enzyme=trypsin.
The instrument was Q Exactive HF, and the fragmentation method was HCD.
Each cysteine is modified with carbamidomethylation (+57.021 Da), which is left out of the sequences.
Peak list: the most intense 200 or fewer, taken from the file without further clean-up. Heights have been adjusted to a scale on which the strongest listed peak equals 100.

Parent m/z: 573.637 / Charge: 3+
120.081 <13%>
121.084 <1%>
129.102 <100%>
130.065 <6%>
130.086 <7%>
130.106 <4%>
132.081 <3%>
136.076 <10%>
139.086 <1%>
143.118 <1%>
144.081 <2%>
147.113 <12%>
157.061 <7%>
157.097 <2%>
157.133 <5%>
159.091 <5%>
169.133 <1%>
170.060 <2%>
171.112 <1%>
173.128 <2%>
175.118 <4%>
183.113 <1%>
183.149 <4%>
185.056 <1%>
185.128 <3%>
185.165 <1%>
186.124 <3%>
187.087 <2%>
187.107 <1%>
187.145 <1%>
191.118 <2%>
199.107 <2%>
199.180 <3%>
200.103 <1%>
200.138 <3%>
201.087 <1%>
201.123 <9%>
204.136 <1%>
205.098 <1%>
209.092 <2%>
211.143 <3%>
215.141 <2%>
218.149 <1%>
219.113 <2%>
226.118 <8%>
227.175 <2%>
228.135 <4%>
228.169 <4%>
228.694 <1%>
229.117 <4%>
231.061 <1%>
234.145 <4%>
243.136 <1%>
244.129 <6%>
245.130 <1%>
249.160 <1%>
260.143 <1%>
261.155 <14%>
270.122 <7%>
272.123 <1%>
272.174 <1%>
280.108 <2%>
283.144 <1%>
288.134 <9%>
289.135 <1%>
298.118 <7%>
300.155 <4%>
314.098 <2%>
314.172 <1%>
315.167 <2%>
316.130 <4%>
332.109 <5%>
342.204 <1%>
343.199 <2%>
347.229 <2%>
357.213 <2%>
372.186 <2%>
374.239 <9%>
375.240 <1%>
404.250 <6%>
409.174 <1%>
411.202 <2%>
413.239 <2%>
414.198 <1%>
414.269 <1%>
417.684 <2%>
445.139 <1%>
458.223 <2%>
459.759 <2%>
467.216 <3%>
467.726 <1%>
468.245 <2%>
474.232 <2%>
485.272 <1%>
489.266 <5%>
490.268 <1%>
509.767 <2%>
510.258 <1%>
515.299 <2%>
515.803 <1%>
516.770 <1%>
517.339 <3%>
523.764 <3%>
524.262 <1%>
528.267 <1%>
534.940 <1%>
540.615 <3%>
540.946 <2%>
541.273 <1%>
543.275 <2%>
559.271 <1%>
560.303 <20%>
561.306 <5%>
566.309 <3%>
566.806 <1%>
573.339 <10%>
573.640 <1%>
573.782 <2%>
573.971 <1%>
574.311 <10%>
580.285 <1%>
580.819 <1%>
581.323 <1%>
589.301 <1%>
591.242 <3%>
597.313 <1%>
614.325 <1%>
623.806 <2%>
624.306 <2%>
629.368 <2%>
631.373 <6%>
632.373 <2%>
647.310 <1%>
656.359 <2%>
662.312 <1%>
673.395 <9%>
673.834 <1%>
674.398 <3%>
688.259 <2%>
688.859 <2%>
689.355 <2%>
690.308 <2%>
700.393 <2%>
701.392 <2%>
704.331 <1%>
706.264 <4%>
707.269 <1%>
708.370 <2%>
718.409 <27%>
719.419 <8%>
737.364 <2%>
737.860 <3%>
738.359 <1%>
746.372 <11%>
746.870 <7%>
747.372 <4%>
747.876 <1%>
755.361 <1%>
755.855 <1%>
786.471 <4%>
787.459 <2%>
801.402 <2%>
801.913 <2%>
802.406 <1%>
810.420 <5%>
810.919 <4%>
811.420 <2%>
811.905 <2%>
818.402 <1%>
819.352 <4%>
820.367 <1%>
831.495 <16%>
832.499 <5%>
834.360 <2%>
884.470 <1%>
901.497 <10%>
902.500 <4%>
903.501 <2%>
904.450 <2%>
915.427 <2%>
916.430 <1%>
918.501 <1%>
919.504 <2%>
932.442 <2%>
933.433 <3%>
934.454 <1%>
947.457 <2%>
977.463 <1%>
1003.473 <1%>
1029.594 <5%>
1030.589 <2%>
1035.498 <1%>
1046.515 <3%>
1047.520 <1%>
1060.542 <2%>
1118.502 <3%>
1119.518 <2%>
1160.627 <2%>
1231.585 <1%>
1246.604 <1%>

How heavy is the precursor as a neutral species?
It comes to 1717.889 Da, via (m/z − 1.00728) × 3.

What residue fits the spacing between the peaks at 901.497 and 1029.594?
It works out to 128.097, which fits lysine (K) (residue mass 128.095).

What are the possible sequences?
VKDDTMKDLIADLNK
Confidence: near certain
Runners-up: -

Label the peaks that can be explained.
| m/z | ion |
|---|---|
| 129.102 | y1-H2O+ |
| 130.086 | y1-NH3+ |
| 130.106 | y1-H2O+ isotope |
| 147.113 | y1+ |
| 211.143 | b2-NH3+ |
| 228.169 | b2+ |
| 244.129 | y2-NH3+ |
| 245.130 | y2-NH3+ isotope |
| 261.155 | y2+ |
| 300.155 | internal-IAD |
| 314.098 | internal-DDT-H2O |
| 332.109 | internal-DDT |
| 342.204 | internal-DLI |
| 343.199 | b3+ |
| 357.213 | y3-NH3+ |
| 374.239 | y3+ |
| 375.240 | y3+ isotope |
| 413.239 | internal-DLIA |
| 414.198 | internal-ADLN |
| 458.223 | b4+ |
| 467.216 | b8++ |
| 489.266 | y4+ |
| 490.268 | y4+ isotope |
| 515.299 | y9++ |
| 515.803 | y9++ isotope |
| 523.764 | b9++ |
| 524.262 | b9++ isotope |
| 540.615 | y14+++ |
| 540.946 | y14+++ isotope |
| 543.275 | y5-NH3+ |
| 559.271 | b5+ |
| 560.303 | y5+ |
| 561.306 | y5+ isotope |
| 573.640 | precursor+++ |
| 573.971 | precursor+++ isotope |
| 580.819 | y10++ |
| 581.323 | y10++ isotope |
| 656.359 | y6-NH3+ |
| 662.312 | a6+ |
| 673.395 | y6+ |
| 674.398 | y6+ isotope |
| 688.859 | y12++ |
| 689.355 | y12++ isotope |
| 690.308 | b6+ |
| 737.364 | y13-H2O++ |
| 737.860 | y13-NH3++ |
| 738.359 | y13-NH3++ isotope |
| 746.372 | y13++ |
| 746.870 | y13++ isotope |
| 747.372 | y13++ 2nd isotope |
| 747.876 | y13++ 3rd isotope |
| 786.471 | y7+ |
| 801.402 | y14-H2O++ |
| 810.420 | y14++ |
| 810.919 | y14++ isotope |
| 811.420 | y14++ 2nd isotope |
| 818.402 | b7+ |
| 884.470 | y8-NH3+ |
| 901.497 | y8+ |
| 902.500 | y8+ isotope |
| 903.501 | y8+ 2nd isotope |
| 915.427 | b8-H2O+ |
| 916.430 | b8-H2O+ isotope |
| 933.433 | b8+ |
| 1029.594 | y9+ |
| 1030.589 | y9+ isotope |
| 1046.515 | b9+ |
| 1047.520 | b9+ isotope |
| 1160.627 | y10+ |